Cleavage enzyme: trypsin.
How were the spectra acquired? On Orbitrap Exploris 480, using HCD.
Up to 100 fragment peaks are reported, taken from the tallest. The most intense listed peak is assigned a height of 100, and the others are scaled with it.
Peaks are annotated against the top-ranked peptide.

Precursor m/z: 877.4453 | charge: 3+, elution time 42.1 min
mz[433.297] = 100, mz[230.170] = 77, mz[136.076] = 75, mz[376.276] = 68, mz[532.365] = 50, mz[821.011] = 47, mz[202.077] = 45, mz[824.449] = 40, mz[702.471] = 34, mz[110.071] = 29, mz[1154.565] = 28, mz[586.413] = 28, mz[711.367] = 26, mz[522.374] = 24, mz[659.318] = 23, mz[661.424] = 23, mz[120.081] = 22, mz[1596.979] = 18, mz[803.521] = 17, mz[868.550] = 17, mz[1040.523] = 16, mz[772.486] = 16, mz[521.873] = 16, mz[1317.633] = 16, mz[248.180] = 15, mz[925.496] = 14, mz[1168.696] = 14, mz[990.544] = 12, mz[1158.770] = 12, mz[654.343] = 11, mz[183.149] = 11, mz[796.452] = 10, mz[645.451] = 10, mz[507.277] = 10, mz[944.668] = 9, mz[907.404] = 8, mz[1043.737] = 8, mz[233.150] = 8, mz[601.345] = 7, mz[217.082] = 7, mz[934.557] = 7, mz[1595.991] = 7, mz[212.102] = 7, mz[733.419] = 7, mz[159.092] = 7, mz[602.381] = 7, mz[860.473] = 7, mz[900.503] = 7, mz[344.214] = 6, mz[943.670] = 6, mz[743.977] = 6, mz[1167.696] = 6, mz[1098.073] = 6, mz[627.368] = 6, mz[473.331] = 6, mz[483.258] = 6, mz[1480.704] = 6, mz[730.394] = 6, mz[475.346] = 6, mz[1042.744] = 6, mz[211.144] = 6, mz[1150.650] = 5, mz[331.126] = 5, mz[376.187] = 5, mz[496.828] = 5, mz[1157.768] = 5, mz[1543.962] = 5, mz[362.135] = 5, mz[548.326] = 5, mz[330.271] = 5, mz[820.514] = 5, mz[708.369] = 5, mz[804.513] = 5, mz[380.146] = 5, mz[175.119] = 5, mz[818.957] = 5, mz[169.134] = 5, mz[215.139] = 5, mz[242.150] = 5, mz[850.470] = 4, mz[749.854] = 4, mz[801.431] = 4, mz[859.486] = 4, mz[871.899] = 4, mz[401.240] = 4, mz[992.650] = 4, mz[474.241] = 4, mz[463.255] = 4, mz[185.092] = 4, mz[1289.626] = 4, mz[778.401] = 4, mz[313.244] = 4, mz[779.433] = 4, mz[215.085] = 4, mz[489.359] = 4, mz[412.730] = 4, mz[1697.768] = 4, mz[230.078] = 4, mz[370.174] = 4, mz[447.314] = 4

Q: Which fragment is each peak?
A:
* 376.28 = y1
* 433.30 = y2
* 532.37 = y3
* 645.45 = y4
* 702.47 = y5
* 803.52 = y6
* 934.56 = y7
* 344.21 = b1
* 507.28 = b2
* 654.34 = b3
* 711.37 = b4
* 824.45 = b5
* 925.50 = b6
* 1040.52 = b7
* 1154.57 = b8
* 1317.63 = b9
* 1480.70 = b10
* 796.45 = a5
* 215.14 = int. IT
* 217.08 = int. TD
* 230.08 = int. DN
* 331.13 = int. TDN
* 362.14 = int. YTD-H2O
* 380.15 = int. YTD
* 120.08 = imm(F)
* 136.08 = imm(Y)
* 230.17 = tag ion

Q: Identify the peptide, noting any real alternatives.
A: (tmt)-NYFGITDNYYTDMTGLVGK(tmt)
Match confidence: very strong, 99%

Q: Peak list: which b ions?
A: b1, b2, b3, b4, b5, b6, b7, b8, b9 and b10.

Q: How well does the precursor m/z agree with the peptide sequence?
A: The theoretical value, m/z 877.4453, yields a relative error of 0.0 ppm.

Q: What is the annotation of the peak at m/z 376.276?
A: That's y1 at m/z 376.276, in other words the last residue (K), charge 1+.

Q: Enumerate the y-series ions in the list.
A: y1, y2, y3, y4, y5, y6 and y7.